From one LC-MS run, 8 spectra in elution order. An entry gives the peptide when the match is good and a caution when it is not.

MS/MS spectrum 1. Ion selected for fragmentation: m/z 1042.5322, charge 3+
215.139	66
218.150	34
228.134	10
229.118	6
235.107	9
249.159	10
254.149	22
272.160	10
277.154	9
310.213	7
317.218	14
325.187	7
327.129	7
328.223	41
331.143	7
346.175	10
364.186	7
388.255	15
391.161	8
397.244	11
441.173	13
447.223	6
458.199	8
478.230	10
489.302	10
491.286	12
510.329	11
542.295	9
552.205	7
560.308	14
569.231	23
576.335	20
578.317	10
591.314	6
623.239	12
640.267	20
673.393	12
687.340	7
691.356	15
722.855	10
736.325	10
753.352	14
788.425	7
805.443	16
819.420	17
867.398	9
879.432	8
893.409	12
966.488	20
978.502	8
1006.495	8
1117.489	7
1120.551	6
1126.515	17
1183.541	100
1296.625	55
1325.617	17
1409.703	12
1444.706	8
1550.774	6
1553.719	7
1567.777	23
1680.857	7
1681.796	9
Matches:
- TIIYSLNPNDNQAIGTILGC(cam)FQDSTAVAK isolated at M+1: 0.99
Peak labels:
b(2)	215.14
y(2)	218.15
LN internal	228.13
IY-CO internal	249.16
IGT-H2O internal	254.15
IGT internal	272.16
IY internal	277.15
b(3)-H2O	310.21
y(3)	317.22
LNP internal	325.19
PND internal	327.13
b(3)	328.22
LGC(cam) internal	331.14
IYS-H2O internal	346.18
IYS internal	364.19
y(4)	388.26
FQD internal	391.16
NPND internal	441.17
YSLN internal	478.23
y(5)	489.30
b(4)	491.29
b(5)-H2O	560.31
PNDNQ internal	569.23
y(6)	576.34
b(5)	578.32
PNDNQA internal	640.27
b(6)-H2O	673.39
y(7)	691.36
b(7)-NH3	788.43
b(7)	805.44
y(8)	819.42
y(9)	966.49
y(10)	1126.52
y(11)	1183.54
y(12)	1296.63
y(13)	1409.70
b(13)	1444.71
y(15)	1567.78
y(16)	1680.86

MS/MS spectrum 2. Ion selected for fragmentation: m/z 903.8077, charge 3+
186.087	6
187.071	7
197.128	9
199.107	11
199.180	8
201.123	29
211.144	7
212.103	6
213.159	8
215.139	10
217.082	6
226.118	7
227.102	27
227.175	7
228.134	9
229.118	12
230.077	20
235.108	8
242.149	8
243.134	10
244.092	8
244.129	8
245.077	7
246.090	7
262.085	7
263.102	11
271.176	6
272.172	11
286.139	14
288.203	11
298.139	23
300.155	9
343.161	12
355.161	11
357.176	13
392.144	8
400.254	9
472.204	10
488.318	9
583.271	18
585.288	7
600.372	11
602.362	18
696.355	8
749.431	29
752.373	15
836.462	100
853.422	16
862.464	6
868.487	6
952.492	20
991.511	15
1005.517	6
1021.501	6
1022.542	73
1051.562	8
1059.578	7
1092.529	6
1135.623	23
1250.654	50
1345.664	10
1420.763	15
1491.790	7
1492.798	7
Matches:
- GTKLSIFDEPEAGIDLWSFNSLIR isolated at M+1: 0.99
Peak labels:
EP-CO internal	199.11
LI-CO internal	199.18
LS internal	201.12
DE-CO internal	217.08
EP internal	227.10
LI internal	227.18
ID internal	229.12
SF internal	235.11
AGI internal	242.15
DE internal	245.08
FD internal	263.10
y(2)-NH3	271.18
GID internal	286.14
y(2)	288.20
PEA internal	298.14
PEAG internal	355.16
AGID internal	357.18
FDE internal	392.14
b(4)	400.25
y(4)	488.32
PEAGID internal	583.27
b(6)	600.37
y(5)	602.36
y(6)	749.43
y(7)	836.46
b(8)	862.46
b(9)	991.51
y(8)-NH3	1005.52
y(8)	1022.54
y(9)	1135.62
y(10)	1250.65
b(13)	1345.66
y(12)	1420.76
y(13)	1491.79
y(13) iso1	1492.80

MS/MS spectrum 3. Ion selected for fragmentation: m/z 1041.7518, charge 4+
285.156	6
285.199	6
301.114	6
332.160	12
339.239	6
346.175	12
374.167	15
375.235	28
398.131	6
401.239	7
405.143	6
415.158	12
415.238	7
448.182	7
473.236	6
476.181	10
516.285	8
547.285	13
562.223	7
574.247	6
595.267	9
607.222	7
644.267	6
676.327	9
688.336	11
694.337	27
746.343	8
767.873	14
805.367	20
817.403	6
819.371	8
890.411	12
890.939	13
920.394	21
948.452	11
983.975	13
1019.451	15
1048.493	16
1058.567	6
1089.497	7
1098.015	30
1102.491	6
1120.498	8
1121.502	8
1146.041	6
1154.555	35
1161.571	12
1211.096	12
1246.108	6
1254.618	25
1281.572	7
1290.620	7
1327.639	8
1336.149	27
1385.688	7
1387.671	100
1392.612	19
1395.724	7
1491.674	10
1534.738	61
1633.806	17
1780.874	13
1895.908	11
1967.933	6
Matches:
- LVAMTGDMAETSGQVYSIINNADFVFPEIKDEEGDTVR isolated at M+2: 0.99
Peak labels:
GQV internal	285.16
NAD internal	301.11
TSGQ internal	374.17
y(3)	375.24
MTGD internal	405.14
NNAD internal	415.16
b(4)	415.24
NADF internal	448.18
y(4)-NH3	473.24
b(5)	516.29
y(5)	547.29
y(6)	676.33
b(7)	688.34
y(12)^2+	694.34
y(13)^2+	767.87
y(7)	805.37
y(14)^2+	817.40
b(8)	819.37
b(9)	890.41
y(15)^2+	890.94
y(8)	920.39
y(16)^2+	948.45
y(17)^2+	983.98
b(10)	1019.45
y(9)	1048.49
y(19)-NH3^2+	1089.50
y(19)^2+	1098.02
b(11)-H2O	1102.49
b(11)	1120.50
b(11) iso1	1121.50
y(20)-NH3^2+	1146.04
y(20)^2+	1154.56
y(10)	1161.57
y(21)^2+	1211.10
y(22)-NH3^2+	1246.11
y(22)^2+	1254.62
y(11)	1290.62
y(23)-NH3^2+	1327.64
y(23)^2+	1336.15
y(24)^2+	1385.69
y(12)	1387.67
b(14)	1392.61
b(15)	1491.67
y(13)	1534.74
y(14)	1633.81
y(15)	1780.87
y(16)	1895.91
b(19)	1967.93

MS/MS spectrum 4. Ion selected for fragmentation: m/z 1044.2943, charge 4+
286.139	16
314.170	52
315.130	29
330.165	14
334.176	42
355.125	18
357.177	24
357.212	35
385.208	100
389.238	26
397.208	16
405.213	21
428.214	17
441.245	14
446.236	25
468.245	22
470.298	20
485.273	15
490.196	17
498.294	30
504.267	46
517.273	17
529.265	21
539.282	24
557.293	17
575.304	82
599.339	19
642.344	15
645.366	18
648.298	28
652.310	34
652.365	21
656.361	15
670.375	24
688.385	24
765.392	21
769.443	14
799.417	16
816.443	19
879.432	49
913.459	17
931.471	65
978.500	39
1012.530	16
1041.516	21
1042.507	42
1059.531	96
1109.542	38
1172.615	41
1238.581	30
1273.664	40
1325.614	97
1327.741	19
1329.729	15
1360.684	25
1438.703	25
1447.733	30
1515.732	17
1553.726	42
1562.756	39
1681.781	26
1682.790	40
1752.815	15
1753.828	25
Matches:
- ALAEITAVNVQVGDIVKEGDVLC(cam)TLDSSTIQDQIADLEK isolated at M+3: 0.60
- ALAEITAVN(deam)VQVGDIVKEGDVLC(cam)TLDSSTIQDQIADLEK isolated at M+2: 0.25
- ALAEITAVNVQ(deam)VGDIVKEGDVLC(cam)TLDSSTIQDQIADLEK isolated at M+2: 0.10
Peak labels, taking the likeliest candidate:
GDI internal	286.14
LAE internal	314.17
TLD internal	330.17
IQD internal	357.18
a(4)	357.21
b(4)	385.21
y(3)	389.24
DQIA internal	428.21
VNVQ internal	441.25
a(5)	470.30
C(cam)TLD internal	490.20
b(5)	498.29
y(4)	504.27
y(5)-H2O	557.29
y(5)	575.30
b(6)	599.34
b(7)-H2O	652.37
b(7)	670.38
y(6)	688.39
b(8)	769.44
y(7)-NH3	799.42
y(7)	816.44
y(8)-H2O	913.46
y(8)	931.47
y(9)-H2O	1041.52
y(9)-NH3	1042.51
y(9)	1059.53
y(10)	1172.62
y(11)	1273.66
y(12)	1360.68
y(13)	1447.73
y(14)	1562.76

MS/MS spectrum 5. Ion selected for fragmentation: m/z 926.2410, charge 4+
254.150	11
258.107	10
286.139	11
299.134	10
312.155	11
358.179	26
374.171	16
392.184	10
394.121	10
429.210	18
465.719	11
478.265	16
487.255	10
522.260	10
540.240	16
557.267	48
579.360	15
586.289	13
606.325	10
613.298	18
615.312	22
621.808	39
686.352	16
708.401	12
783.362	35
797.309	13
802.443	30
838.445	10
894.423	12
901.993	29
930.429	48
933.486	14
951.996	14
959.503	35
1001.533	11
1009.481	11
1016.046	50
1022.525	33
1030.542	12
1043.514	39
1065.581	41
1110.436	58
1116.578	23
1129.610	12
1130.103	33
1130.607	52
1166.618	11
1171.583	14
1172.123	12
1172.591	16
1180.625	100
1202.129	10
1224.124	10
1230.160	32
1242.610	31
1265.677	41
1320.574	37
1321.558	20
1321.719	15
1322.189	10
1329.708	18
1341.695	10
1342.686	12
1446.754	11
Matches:
- KNADQPEFLQAVTEVLDSLRPVIDANEELYRK isolated at M+1: 0.99
Peak labels:
PEF internal	374.17
b(7)^2+	392.18
b(4)	429.21
b(8)^2+	465.72
PEFL internal	487.26
b(9)^2+	522.26
b(5)-NH3	540.24
b(5)	557.27
y(4)	579.36
b(10)^2+	586.29
b(11)-NH3^2+	613.30
PEFLQ internal	615.31
b(11)^2+	621.81
PEFLQA internal	686.35
y(5)	708.40
b(7)	783.36
y(15)^2+	901.99
b(8)	930.43
y(7)-H2O	933.49
y(16)^2+	959.50
y(17)^2+	1016.05
y(8)	1022.53
b(9)	1043.51
y(18)^2+	1065.58
y(19)^2+	1130.10
y(19)^2+ iso1	1130.61
b(10)	1171.58
b(10) iso1	1172.59
y(20)^2+	1180.63
y(21)^2+	1230.16
b(11)	1242.61
y(22)^2+	1265.68
y(23)^2+	1329.71
y(12)	1446.75

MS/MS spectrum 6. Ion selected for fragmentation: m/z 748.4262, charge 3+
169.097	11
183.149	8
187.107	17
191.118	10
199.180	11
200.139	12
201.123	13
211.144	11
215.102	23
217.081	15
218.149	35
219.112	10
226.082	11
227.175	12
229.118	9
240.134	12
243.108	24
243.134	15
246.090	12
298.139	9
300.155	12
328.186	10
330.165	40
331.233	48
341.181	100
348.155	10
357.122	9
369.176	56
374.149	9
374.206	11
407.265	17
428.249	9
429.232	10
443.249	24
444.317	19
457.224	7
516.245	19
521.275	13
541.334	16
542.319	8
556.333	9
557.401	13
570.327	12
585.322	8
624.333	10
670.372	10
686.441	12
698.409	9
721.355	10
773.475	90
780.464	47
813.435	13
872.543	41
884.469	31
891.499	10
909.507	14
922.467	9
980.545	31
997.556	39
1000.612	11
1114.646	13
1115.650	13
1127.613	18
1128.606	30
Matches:
- VDIEKLDALMNQVSELIIAK isolated at M+1: 0.99
Peak labels:
a(2)	187.11
LI-CO internal	199.18
y(2)-H2O	200.14
y(2)-NH3	201.12
b(2)	215.10
SE internal	217.08
y(2)	218.15
LI internal	227.18
DI internal	229.12
NQ internal	243.11
IE internal	243.13
MN internal	246.09
LDA internal	300.16
b(3)	328.19
SEL internal	330.17
y(3)	331.23
MNQ internal	374.15
KLDA internal	428.25
a(4)	429.23
SELI internal	443.25
y(4)	444.32
b(4)	457.22
y(5)	557.40
b(5)	585.32
y(6)	686.44
b(6)	698.41
y(7)	773.48
b(7)	813.44
y(8)	872.54
b(8)	884.47
b(9)	997.56
y(10)	1114.65
y(10) iso1	1115.65

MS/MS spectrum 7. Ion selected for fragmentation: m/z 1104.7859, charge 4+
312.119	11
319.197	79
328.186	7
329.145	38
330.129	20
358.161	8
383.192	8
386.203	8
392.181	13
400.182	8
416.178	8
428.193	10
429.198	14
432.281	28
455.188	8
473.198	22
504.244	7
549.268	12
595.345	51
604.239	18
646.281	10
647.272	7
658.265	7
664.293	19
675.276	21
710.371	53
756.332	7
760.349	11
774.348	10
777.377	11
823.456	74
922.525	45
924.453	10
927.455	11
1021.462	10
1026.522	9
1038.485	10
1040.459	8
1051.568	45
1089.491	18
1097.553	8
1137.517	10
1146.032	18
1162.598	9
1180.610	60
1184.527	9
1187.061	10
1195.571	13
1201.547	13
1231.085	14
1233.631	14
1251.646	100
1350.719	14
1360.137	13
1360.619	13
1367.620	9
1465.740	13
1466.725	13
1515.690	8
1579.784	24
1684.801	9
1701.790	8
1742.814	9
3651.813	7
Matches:
- LGTNYDLFNYYGAEDADRVIVAMGSVNDVAEEVIDYLTAK isolated at M+2: 0.98
Peak labels:
AEE-H2O internal	312.12
y(3)	319.20
VID internal	328.19
VND internal	329.15
AEE internal	330.13
EEV internal	358.16
b(4)	386.20
YDL internal	392.18
NDVA internal	400.18
SVND internal	416.18
VAEE internal	429.20
y(4)	432.28
b(5)	549.27
y(5)	595.35
b(6)-H2O	646.28
b(6)-NH3	647.27
b(6)	664.29
y(6)	710.37
b(7)-NH3	760.35
b(7)	777.38
y(7)	823.46
y(8)	922.53
b(8)	924.45
b(9)-NH3	1021.46
b(9)	1038.49
y(9)	1051.57
b(19)^2+	1089.49
b(20)-NH3^2+	1137.52
b(20)^2+	1146.03
y(10)-H2O	1162.60
y(10)	1180.61
b(10)-NH3	1184.53
b(21)-NH3^2+	1187.06
b(21)^2+	1195.57
b(10)	1201.55
b(22)^2+	1231.09
y(11)-H2O	1233.63
y(11)	1251.65
y(12)	1350.72
y(13)	1465.74
y(14)	1579.78

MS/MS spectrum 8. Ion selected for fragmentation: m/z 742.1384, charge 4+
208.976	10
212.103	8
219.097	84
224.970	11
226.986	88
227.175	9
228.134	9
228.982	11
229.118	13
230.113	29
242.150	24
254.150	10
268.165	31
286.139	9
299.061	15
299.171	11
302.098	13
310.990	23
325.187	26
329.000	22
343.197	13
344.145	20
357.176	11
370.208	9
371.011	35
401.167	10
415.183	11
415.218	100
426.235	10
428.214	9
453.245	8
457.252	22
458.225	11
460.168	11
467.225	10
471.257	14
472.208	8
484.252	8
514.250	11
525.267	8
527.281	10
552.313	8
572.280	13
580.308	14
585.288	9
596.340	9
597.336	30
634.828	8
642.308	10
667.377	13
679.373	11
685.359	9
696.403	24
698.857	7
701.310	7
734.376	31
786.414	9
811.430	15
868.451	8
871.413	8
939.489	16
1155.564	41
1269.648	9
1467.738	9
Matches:
- ALGQNLVDGATDLQAVLDDAVAGITQPVAE isolated at M+1: 0.90
Peak labels:
GAT-H2O internal	212.10
y(2)	219.10
VAG internal	228.13
GAT internal	230.11
b(3)	242.15
PVA internal	268.17
DAV internal	286.14
LGQ internal	299.17
DDA internal	302.10
QPV internal	325.19
ITQ internal	343.20
LDD internal	344.15
DLQ internal	357.18
b(4)	370.21
DDAV internal	401.17
LDDA internal	415.18
y(4)	415.22
TQPV internal	426.24
DLQA internal	428.21
TDLQ internal	458.23
b(5)-NH3	467.23
b(5)	484.25
y(5)-H2O	525.27
b(6)-NH3	580.31
b(6)	597.34
b(7)-NH3	679.37
b(7)	696.40
b(8)	811.43
b(9)	868.45
b(10)	939.49
b(12)	1155.56
b(15)	1467.74

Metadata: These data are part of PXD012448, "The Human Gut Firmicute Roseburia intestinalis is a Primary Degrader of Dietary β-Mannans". The origin of the sample is Roseburia intestinalis L1-82. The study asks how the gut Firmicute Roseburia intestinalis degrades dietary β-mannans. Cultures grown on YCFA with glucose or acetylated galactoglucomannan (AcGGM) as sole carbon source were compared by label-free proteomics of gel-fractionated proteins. Mid-exponential cultures; bead-beating lysis, TCA precipitation, SDS-PAGE cut into five slices, in-gel tryptic digestion, C18 ZipTip desalting; nanoLC-MS/MS on Q Exactive; MaxQuant label-free quantification. The sample: strain: L1-82; genome: PRJNA30005; medium: YCFA with 0.5% glucose; time: mid-exponential phase. Enzyme: trypsin. Data were collected with HCD fragmentation on Q Exactive.